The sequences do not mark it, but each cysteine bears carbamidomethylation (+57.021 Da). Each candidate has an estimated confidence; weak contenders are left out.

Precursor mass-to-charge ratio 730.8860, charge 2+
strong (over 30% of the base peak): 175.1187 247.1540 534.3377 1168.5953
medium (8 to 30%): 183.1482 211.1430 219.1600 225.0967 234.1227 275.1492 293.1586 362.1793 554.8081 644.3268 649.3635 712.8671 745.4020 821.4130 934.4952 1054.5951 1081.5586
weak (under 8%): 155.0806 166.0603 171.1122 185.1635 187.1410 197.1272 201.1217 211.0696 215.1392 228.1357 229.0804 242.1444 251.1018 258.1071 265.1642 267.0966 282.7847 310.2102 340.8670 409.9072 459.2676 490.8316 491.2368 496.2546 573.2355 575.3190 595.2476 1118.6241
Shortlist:
- (+42.01)-LHSFLGDDVFLR (good)
Mods: acetylation on the N-terminus | Formula: C68H101N17O19 | Calculated monoisotopic mass: 1459.7460 Da | Matched intensity: 54% | From protein: Glycogen phosphorylase, liver form (PYGL, P06737) | Organism: Homo sapiens | Order not shown by the fragments: L1-H2, G6-D7, V9-L11
Labelled peaks:
ion	m/z
y10	1168.5953
y1	175.1187
y4	534.3377
y9	1081.5586
b2-H2O	275.1492
y8	934.4952
y5	649.3635
y7	821.4130
b2	293.1586
b3-H2O	362.1793
int(HS)	225.0967
y11-H2O++	644.3268
int(LG)	171.1122
a2	265.1642

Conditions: Organism(s): Homo sapiens. Sample details: material: monocyte culture supernatant (secretome); method: SDS-PAGE in-gel digest, nanoLC-MS/MS Q Exactive HCD, label-free. The proteins underwent trypsin digestion. Fragmentation was done with HCD.